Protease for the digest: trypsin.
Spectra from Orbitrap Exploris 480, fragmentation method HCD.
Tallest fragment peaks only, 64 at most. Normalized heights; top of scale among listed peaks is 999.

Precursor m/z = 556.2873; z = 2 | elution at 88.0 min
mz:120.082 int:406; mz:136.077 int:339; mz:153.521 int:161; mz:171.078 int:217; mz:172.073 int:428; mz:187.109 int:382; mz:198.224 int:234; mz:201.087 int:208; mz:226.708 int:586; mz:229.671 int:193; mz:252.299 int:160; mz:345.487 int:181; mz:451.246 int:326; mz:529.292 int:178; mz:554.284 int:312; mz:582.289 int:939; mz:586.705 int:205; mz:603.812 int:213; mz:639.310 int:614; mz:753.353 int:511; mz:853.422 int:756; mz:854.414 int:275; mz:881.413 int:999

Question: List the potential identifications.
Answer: RFFMGNQVL
Probability: 0.98

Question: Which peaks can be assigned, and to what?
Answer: b3 (451.246), b4 (582.289), b5 (639.310), b6 (753.353), b7 (881.413), a7 (853.422), internal GN (172.073), imm(F) (120.082)

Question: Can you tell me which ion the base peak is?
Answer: m/z 881.413 is due to b7, that is, the first 7 residues (RFFMGNQ), charge 1+.

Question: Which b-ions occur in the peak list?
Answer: b3, b4, b5, b6 and b7.

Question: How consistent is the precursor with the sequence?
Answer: Theory gives m/z 556.2895; the error is then -3.9 ppm.